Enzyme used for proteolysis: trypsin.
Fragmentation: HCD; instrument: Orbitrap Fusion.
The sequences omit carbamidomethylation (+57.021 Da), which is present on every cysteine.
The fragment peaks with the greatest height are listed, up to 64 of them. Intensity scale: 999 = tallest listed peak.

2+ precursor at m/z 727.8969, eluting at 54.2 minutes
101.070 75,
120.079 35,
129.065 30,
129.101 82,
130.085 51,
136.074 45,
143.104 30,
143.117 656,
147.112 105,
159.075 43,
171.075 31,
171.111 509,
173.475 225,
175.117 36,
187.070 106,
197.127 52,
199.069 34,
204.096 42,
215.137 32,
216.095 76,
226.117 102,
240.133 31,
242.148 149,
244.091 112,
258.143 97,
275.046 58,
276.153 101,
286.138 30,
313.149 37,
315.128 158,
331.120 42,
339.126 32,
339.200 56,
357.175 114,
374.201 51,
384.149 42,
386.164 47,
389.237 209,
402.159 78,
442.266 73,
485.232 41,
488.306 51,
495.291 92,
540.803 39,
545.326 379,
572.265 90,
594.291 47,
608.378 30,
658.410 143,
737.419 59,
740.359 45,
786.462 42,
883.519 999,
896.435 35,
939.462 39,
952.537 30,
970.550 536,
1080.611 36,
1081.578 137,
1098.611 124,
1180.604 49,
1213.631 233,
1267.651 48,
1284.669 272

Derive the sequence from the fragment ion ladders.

Precursor neutral mass is 1453.779 Da (m/z 727.8969, charge state 2+).

y series, read from the C-terminus, beginning at water plus a proton (19.018):
y1 147.112: +128.094 = K
y2 276.153: +129.041 = E
y3 389.237: +113.084 = L/I
y4 488.306: +99.069 = V
y5 545.326: +57.020 = G
y6 658.410: +113.084 = L/I
y7 786.462: +128.052 = Q
y8 883.519: +97.057 = P
y9 970.550: +87.031 = S
y10 1098.611: +128.061 = Q
y11 1213.631: +115.020 = D
y12 1284.669: +71.038 = A
Between the last y ion and the whole peptide (MH+): 170.12 = a gap, perhaps A + V, or G + L/I

b ions read from the N-terminal end; the starting point is a proton (1.007):
b2 171.111: +170.104 = a gap, perhaps A + V, or G + L/I
b3 242.148: +71.037 = A
b4 357.175: +115.027 = D
b5 485.232: +128.057 = Q
b6 572.265: +87.033 = S

That gives [170.104 Da]ADQSPQLGVLEK; these steps do not settle the rest. I and L are not distinguished.

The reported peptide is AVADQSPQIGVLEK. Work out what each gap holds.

AV weighs 170.106, for the gap of 170.104.
Calculated mass 1453.778 Da; observed 1453.779 Da.

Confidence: 99%
Peak assignments: 101.07 (immonium Q), 129.10 (y_1-H2O), 130.09 (y_1-NH3), 143.12 (a_2), 147.11 (y_1), 159.08 (AD-CO internal), 171.11 (b_2), 187.07 (AD internal), 216.10 (QS internal), 226.12 (PQ internal), 242.15 (b_3), 244.09 (DQ internal), 258.14 (y_2-H2O), 276.15 (y_2), 286.14 (VAD internal), 313.15 (QSP internal), 315.13 (ADQ internal), 331.12 (DQS internal), 339.20 (PQI internal), 357.18 (b_4), 389.24 (y_3), 402.16 (ADQS internal), 442.27 (y_8 2+), 485.23 (b_5), 488.31 (y_4), 495.29 (PQIGV internal), 540.80 (y_10-H2O 2+), 545.33 (y_5), 572.27 (b_6), 658.41 (y_6), 786.46 (y_7), 883.52 (y_8), 952.54 (y_9-H2O), 970.55 (y_9), 1081.58 (y_10-NH3), 1098.61 (y_10), 1213.63 (y_11), 1267.65 (y_12-NH3), 1284.67 (y_12)